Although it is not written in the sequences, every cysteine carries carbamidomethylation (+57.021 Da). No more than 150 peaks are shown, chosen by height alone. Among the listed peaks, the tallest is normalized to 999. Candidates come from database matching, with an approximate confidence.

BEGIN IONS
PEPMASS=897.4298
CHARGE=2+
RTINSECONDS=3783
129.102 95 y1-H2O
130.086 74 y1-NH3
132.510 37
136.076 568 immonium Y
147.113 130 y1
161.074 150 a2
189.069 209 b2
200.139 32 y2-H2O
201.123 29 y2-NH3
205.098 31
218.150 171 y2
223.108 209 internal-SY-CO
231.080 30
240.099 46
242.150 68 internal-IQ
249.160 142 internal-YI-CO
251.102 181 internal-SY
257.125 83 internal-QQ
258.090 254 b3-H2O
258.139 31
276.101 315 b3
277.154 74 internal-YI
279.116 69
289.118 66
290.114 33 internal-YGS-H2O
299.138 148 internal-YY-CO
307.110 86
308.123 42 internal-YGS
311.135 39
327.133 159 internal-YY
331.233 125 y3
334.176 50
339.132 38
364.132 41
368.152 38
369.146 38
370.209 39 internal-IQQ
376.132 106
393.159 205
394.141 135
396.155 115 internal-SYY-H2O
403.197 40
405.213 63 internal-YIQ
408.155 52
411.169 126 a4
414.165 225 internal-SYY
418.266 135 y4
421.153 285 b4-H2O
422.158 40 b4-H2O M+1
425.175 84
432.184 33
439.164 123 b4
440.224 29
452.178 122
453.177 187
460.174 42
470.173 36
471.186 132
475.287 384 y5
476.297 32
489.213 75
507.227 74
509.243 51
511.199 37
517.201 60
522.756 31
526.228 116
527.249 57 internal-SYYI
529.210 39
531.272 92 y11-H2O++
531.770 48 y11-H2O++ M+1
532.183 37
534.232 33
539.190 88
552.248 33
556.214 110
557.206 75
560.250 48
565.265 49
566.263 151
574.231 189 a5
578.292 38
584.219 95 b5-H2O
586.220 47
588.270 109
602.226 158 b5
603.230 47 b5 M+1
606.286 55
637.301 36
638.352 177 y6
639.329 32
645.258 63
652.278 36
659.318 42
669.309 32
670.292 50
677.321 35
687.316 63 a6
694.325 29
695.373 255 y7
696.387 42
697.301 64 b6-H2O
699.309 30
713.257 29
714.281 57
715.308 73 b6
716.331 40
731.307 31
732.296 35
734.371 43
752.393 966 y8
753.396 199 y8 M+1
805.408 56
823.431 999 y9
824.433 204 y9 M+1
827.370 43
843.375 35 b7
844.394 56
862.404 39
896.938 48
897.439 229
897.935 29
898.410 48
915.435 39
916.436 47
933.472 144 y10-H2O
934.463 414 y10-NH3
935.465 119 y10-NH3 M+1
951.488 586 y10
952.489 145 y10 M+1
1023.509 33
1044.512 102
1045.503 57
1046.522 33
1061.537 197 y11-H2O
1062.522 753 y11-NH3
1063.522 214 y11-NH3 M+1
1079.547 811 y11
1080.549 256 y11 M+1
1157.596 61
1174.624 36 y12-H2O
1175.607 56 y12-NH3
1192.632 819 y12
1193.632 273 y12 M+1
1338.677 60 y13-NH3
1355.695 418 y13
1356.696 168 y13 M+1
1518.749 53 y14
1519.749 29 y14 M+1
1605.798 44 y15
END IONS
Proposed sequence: GMSYYIQQAGGYGSLAK
ID confidence: confident, 99%
Also possible: none
Modifications: none
Chemical formula: C80H120N20O25S
Theoretical neutral mass: 1792.8454 Da
Bonds covered: 15 of 16
Protein match: Putative polysaccharide biosynthesis protein (PBR_2418, D8DUL9)
Organism: Segatella baroniae

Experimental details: The biological material was derived from Segatella baroniae B14. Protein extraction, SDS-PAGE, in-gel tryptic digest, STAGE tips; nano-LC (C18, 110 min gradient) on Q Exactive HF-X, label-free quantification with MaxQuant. Recorded for this sample: strain: B14; material: cells; medium: M2-B. The proteins had been digested by trypsin. Fragmentation = HCD.